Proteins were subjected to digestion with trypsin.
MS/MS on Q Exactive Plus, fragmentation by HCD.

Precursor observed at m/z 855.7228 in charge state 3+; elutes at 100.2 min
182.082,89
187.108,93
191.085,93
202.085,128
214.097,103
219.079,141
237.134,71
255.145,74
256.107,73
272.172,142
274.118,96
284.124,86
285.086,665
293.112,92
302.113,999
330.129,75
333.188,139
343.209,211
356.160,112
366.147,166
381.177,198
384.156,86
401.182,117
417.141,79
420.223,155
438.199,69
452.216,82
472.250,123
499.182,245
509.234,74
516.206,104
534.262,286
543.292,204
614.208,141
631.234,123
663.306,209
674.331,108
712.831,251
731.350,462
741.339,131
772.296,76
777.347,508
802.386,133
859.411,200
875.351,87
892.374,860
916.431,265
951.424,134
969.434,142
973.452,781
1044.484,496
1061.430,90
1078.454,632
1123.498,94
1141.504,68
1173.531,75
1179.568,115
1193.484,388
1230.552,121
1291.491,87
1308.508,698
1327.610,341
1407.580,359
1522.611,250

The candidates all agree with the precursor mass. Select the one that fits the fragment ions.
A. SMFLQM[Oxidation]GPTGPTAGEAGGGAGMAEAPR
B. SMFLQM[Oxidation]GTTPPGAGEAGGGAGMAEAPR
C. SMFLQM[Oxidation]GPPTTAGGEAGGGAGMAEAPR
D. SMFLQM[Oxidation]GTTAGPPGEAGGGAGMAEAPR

The answer is SMFLQM[Oxidation]GTTAGPPGEAGGGAGMAEAPR, option D.

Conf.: very high
Assigned peaks: 272.17 = y2 +PR; 343.21 = y3 +A; 472.25 = y4 +E; 543.29 = y5 +A; 674.33 = y6 +M; 731.35 = y7 +G; 802.39 = y8 +A; 859.41 = y9 +G; 916.43 = y10 +G; 973.45 = y11 +G; 1044.48 = y12 +A; 1173.53 = y13 +E; 1230.55 = y14 +G; 1327.61 = y15 +P; 712.83 = y16^2 +P; 741.34 = y17^2 +G; 219.08 = b2 +SM; 366.15 = b3 +F; 1141.50 = b11; 255.15 = y2-NH3; 1123.50 = b11-H2O; 191.09 = a2; 284.12 = PGE internal; 381.18 = PPGE internal; 452.22 = PPGEA internal; 509.23 = PPGEAG internal
Probable second peptide in the scan: WDVDDWDNENSSAR (2+, m/z 854.84): 302.11 = b2; 333.19 = y3; 401.18 = b3; 420.22 = y4; 516.21 = b4; 534.26 = y5; 631.23 = b5; 663.31 = y6; 777.35 = y7; 892.37 = y8; 1078.45 = y9; 1193.48 = y10; 1308.51 = y11; 1407.58 = y12; 1522.61 = y13